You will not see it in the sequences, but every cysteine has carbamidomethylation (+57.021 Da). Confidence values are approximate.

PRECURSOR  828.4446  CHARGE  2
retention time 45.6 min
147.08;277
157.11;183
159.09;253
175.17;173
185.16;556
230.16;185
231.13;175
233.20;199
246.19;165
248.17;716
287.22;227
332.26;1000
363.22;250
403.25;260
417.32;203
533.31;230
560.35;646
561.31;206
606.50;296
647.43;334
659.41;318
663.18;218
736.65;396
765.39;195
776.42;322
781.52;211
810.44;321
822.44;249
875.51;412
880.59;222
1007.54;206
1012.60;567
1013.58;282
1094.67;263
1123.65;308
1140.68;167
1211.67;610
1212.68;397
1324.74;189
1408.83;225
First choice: IAFIAQHVENGLDTK
How sure: confident, 99%
Alternatives: none
Calculated mass: 1654.8679 Da; Precursor error: +4.1 ppm; Matched intensity: 69%; Cleavages seen: 12 of 14; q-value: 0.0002; Protein: Uncharacterized protein (Tb07.28B13.550, Q57WG6); Taxon: Trypanosoma brucei; Neutral mass: 1654.875 Da
What each peak is: 147.08 is y(1), 157.11 is a(2), 185.16 is b(2), 230.16 is y(2)-H2O, 248.17 is y(2), 332.26 is b(3), 363.22 is y(3), 417.32 is a(4), 533.31 is y(5), 606.50 is y(11)++, 647.43 is y(6), 663.18 is y(12)++, 736.65 is y(13)++, 776.42 is y(7), 781.52 is b(7), 875.51 is y(8), 880.59 is b(8), 1012.60 is y(9), 1013.58 is y(9) iso1, 1123.65 is b(10), 1140.68 is y(10), 1211.67 is y(11), 1212.68 is y(11) iso1, 1324.74 is y(12), 1408.83 is b(13)

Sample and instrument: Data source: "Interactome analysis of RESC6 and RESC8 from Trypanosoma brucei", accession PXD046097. In terms of species, the sample is from Trypanosoma brucei. The protein sample was treated with trypsin for digestion. MS2 spectra: HCD, acquired on Orbitrap Fusion Lumos. Fragment tolerance: 0.5 m/z.